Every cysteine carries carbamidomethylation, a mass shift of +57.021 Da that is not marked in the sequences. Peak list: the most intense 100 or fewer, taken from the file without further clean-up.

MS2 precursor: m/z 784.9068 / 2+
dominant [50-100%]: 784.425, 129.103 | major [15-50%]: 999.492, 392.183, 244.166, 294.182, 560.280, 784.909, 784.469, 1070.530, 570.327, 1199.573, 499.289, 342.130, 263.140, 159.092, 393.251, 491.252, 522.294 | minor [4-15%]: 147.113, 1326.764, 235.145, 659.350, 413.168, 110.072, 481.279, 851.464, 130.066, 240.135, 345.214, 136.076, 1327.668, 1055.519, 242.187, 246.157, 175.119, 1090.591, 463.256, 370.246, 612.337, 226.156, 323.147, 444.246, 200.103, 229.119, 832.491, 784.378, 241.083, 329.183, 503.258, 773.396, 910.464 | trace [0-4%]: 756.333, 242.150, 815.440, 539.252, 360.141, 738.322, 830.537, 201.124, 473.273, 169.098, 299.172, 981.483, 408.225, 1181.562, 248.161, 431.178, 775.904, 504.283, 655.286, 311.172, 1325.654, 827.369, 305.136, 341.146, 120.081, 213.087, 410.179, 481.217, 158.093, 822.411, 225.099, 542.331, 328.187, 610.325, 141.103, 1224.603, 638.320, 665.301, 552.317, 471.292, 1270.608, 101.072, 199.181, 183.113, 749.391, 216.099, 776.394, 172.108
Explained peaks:
| m/z | ion |
|---|---|
| 147.11 | y1+ +K |
| 244.17 | y2+ +P |
| 345.21 | y3+ +T |
| 473.27 | y4+ +Q |
| 659.35 | y5+ +W |
| 773.40 | y6+ +N |
| 999.49 | y8+ +PE |
| 1070.53 | y9+ +A |
| 1199.57 | y10+ +E |
| 1327.67 | y11+ +K |
| 749.39 | y13++ +GL |
| 242.15 | b3+ +AGL |
| 370.25 | b4+ +K |
| 499.29 | b5+ +E |
| 570.33 | b6+ +A |
| 910.46 | b9+ +PEN |
| 1224.60 | b11+ +WQ |
| 1325.65 | b12+ +T |
| 129.10 | y1-H2O+ |
| 226.16 | y2-H2O+ |
| 328.19 | y3-NH3+ |
| 981.48 | y8-H2O+ |
| 1181.56 | y10-H2O+ |
| 481.28 | b5-H2O+ |
| 552.32 | b6-H2O+ |
| 101.07 | a2+ |
| 471.29 | a5+ |
| 542.33 | a6+ |
| 775.90 | precursor-H2O++ |
| 776.39 | precursor-NH3++ |
| 784.91 | precursor++ |
| 311.17 | KEA-H2O internal |
| 329.18 | KEA internal |
| 341.15 | PEN internal |
| 655.29 | PENWQ internal |
| 756.33 | PENWQT internal |
| 159.09 | Imm-W |
First choice: AGLKEAPENWQTPK, secure, 99%
Modifications: none | Monoisotopic mass: 1567.7995 Da | Precursor error: -0.3 ppm | Explained intensity: 42% | Protein match: Small ribosomal subunit protein mS38 (Aurkaip1, Q9DCJ7) | Location: 181-194 | Precursor neutral mass: 1567.799 Da | Residues the ladder does not order: G2-L3, P7-E8

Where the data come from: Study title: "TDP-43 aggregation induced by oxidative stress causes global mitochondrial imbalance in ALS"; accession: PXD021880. Sample from Mus musculus. The digestion used trypsin. Acquisition instrument: Q Exactive HF. Processing: isotope clusters collapsed and converted to charge 1; other peaks left as measured.